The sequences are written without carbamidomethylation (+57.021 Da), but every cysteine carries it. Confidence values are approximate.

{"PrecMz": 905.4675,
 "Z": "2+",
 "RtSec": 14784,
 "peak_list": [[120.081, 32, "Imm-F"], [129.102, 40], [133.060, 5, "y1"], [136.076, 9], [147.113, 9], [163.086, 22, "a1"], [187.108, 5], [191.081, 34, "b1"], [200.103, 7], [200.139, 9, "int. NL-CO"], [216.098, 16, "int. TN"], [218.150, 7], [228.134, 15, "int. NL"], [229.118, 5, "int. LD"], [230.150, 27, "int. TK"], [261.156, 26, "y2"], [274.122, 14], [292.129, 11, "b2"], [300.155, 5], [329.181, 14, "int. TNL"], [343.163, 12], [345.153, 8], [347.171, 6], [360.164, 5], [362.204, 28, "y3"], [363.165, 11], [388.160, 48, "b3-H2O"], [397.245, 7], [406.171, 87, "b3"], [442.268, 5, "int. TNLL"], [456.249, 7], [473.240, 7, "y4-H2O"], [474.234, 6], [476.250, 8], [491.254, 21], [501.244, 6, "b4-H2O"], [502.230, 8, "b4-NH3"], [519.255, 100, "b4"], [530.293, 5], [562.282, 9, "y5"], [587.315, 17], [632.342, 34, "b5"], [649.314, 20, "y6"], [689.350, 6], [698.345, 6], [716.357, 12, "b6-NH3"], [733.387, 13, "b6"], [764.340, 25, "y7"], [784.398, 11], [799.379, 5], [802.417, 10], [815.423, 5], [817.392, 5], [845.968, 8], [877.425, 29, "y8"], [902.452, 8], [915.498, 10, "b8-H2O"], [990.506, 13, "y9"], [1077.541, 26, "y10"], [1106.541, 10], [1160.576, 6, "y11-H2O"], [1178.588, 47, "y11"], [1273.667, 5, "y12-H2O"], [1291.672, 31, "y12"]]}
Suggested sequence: [Carbamyl]-FTNLLTSILDSAETKN (strong)
Precursor mass error: +2.7 ppm | Intensity explained: 74% | Bonds covered: 14 of 15 | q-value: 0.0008 | Species: Homo sapiens

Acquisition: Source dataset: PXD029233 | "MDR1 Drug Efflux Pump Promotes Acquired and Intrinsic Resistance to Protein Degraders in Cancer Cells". Sampled organism(s): Homo sapiens. The sample: strain: SUM159; material: cancer cells; resistance: MZ1-resistant; extract: total proteome. Proteolytic enzyme: trypsin. Fragmentation used: HCD.